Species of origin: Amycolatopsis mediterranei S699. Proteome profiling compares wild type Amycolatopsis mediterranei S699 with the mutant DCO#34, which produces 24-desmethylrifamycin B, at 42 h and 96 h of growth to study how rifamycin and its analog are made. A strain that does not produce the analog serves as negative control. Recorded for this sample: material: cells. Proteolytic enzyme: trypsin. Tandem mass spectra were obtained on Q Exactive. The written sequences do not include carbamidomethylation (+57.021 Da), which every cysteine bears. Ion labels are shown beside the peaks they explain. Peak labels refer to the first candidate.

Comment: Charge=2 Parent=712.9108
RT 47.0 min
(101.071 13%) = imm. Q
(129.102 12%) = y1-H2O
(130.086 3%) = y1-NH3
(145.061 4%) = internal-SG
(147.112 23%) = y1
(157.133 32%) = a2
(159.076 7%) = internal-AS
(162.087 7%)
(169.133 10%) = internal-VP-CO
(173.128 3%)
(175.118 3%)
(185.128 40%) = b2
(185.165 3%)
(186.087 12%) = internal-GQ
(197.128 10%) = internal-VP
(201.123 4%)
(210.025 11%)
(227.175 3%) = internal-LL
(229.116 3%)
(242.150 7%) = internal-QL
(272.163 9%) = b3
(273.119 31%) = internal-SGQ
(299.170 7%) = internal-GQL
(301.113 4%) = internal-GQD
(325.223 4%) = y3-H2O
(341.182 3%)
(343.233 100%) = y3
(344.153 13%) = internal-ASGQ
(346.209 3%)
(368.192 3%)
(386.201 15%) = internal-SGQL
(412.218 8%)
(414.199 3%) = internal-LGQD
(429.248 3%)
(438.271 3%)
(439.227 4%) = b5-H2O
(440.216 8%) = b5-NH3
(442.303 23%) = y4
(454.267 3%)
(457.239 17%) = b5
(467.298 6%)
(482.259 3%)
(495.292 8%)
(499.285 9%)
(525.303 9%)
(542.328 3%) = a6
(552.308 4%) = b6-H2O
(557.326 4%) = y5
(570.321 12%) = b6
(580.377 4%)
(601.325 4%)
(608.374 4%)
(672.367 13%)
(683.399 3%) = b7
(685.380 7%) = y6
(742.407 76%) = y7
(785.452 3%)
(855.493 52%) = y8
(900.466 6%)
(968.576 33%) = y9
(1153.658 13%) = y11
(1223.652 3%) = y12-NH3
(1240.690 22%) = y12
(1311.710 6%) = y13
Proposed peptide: IASGQLLGQDVPVK
Confidence in the match: 99%
Modified residues: none
Matched intensity: 84%
Backbone bonds with an ion: 11 of 13
Neutral mass: 1423.807 Da